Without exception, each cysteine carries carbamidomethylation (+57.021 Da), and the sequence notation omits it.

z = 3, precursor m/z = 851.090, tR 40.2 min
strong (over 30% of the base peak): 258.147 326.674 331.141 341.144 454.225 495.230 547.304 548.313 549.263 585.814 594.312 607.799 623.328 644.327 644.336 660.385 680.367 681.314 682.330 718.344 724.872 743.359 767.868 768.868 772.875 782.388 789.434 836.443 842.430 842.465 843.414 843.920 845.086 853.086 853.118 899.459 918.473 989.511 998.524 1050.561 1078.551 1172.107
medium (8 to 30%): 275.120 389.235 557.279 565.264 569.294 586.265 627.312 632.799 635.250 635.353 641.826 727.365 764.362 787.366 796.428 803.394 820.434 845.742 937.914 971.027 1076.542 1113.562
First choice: GYEVHTVLVDTGGFSAEELSAIEK
Posterior probability: 99%
Lower-ranked matches: n/a
Source protein: argininosuccinate synthase (argG, A0AAC9D402); Position in protein: 26-49; Observed mass: 2550.248 Da
Peak labels: 389.235 -> y_3, 547.304 -> y_5, 660.385 -> y_6, 789.434 -> y_7, 918.473 -> y_8, 989.511 -> y_9, 1076.542 -> y_10, 586.265 -> b_5, 899.459 -> b_8, 998.524 -> b_9, 1113.562 -> b_10, 557.279 -> b_10²⁺, 607.799 -> b_11²⁺, 258.147 -> y_2-H2O, 627.312 -> b_12-H2O²⁺, 772.875 -> b_15-H2O²⁺, 845.086 -> p-H2O³⁺

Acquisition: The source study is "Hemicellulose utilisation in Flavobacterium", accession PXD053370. The biological material was derived from Flavobacterium sp. F52. For digestion, trypsin was used. The measurements were made on Orbitrap Fusion.